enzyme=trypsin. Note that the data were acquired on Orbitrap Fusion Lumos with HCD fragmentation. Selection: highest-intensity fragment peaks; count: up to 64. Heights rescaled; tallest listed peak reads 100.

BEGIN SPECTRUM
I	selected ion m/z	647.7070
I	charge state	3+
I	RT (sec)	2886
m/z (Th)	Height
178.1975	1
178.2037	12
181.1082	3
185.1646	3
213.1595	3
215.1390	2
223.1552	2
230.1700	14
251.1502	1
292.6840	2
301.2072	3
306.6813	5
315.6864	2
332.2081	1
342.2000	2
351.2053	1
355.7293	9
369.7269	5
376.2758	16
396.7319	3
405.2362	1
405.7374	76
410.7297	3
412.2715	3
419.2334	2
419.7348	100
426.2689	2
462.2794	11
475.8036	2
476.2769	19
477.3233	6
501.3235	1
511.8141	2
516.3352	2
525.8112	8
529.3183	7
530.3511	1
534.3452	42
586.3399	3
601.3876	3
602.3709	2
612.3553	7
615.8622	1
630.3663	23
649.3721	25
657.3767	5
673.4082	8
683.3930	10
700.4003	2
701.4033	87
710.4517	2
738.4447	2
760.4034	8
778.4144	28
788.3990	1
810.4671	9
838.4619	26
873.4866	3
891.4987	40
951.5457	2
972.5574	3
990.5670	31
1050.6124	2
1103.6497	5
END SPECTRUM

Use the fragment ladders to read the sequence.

The precursor at m/z 647.7070, charge 3+, has a neutral mass of 1940.099 Da.

y ions, from the C-terminus, starting at water plus a proton (19.018):
y1 376.2758: +357.2580 = K(+229.16)
y2 477.3233: +101.0475 = T
y3 534.3452: +57.0219 = G
y4 649.3721: +115.0269 = D
y5 778.4144: +129.0423 = E
y6 891.4987: +113.0843 = L/I
y7 990.5670: +99.0683 = V
y8 1103.6497: +113.0827 = L/I
From the last y ion up to MH+: 837.46 = residues left unassigned

b ions read from the N-terminal end; the starting point is a proton (1.007):
b1 301.2072: +300.1999 = A with the terminal +229.16
b ion 529.3183: +228.1111 = a gap that could be D + L/I, or E + V, or M + P
b ion 630.3663: +101.0480 = T
b ion 701.4033: +71.0370 = A
b ion 838.4619: +137.0586 = H
b ion 951.5457: +113.0838 = L/I
b ion 1050.6124: +99.0667 = V

Combined: [+229.1629]-A(228.1111 Da)TAHLVLEDGTK[+229.1629]. These steps give only the mass of each gap. L stands for leucine or isoleucine, which have the same mass.

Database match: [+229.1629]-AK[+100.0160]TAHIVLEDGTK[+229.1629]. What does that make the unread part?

228.1111 Da is K[+100.0160], whose residues add up to 228.111.
Peptide mass: 1940.098 Da (calculated).

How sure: 90%
Peak assignments:
y1	376.2758
y2	477.3233
y3	534.3452
y4	649.3721
y5	778.4144
y6	891.4987
y7	990.5670
y8	1103.6497
b1	301.2072
b2	529.3183
b3	630.3663
b3++	315.6864
b4	701.4033
b4++	351.2053
b5	838.4619
b5++	419.7348
b6	951.5457
b6++	476.2769
b7	1050.6124
b7++	525.8112
y3-H2O	516.3352
y5-H2O	760.4034
y6-H2O	873.4866
y7-H2O	972.5574
b3-H2O	612.3553
b3-H2O++	306.6813
b4-H2O	683.3930
b4-H2O++	342.2000
b5-H2O++	410.7297
a2	501.3235
a3	602.3709
a4	673.4082
a5	810.4671
internal-IV-CO	185.1646
internal-IV	213.1595
internal-HI-CO	223.1552
internal-HI	251.1502
intact tag	230.1700